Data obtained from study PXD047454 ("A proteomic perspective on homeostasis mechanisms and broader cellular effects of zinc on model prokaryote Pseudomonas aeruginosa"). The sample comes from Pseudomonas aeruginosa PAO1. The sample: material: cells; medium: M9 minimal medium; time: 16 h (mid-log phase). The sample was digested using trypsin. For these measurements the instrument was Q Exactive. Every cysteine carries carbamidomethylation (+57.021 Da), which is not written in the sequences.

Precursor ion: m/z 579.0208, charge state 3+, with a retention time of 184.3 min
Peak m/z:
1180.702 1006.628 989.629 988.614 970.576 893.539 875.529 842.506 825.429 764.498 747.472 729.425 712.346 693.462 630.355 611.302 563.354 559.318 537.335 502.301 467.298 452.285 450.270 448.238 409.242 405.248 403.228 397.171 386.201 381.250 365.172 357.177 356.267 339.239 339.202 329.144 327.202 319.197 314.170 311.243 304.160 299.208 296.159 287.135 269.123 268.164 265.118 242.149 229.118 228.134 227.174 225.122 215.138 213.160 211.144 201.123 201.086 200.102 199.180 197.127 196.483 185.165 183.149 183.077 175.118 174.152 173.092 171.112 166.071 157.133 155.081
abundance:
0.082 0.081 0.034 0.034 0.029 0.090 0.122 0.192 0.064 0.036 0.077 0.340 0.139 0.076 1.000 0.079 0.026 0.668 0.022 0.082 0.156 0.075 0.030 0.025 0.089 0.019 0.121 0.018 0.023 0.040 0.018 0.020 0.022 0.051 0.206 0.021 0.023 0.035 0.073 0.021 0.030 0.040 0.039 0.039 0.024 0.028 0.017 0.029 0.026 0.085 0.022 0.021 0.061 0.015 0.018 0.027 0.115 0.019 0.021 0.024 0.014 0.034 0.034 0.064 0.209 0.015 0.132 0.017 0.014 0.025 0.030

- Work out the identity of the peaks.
  y1 at 175.118, y2 at 304.160, y3 at 403.228, y4 at 502.301, y5 at 559.318, y6 at 630.355, y7 at 729.425, y8 at 842.506, y11 at 1180.702, b2 at 201.086, b3 at 314.170, b8 at 893.539, b9 at 1006.628, y2-NH3 at 287.135, y3-NH3 at 386.201, b2-H2O at 183.077, b3-H2O at 296.159, b4-H2O at 409.242, b5-H2O at 537.335, b7-H2O at 747.472, b8-H2O at 875.529, b9-H2O at 988.614, a2 at 173.092, int VA at 171.112, int PL-CO at 183.149, int LV-CO at 185.165, int LL-CO at 199.180, int VE-CO at 201.123, int PL at 211.144, int LV at 213.160, int LL at 227.174, int VAG at 228.134, int VE at 229.118, int LQ at 242.149, int VAGV at 327.202, int PLQ at 339.202, int LKP at 339.239, int PLQL at 452.285, int KPLQ at 467.298

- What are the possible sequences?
  EALLKPLQLVAGVVER (0.99)
Another precursor seems to contribute: ELAQEVGALLTYEATK/3 at m/z 579.31, with y3 at 319.197, y4 at 448.238, y5 at 611.302, y6 at 712.346, y7 at 825.429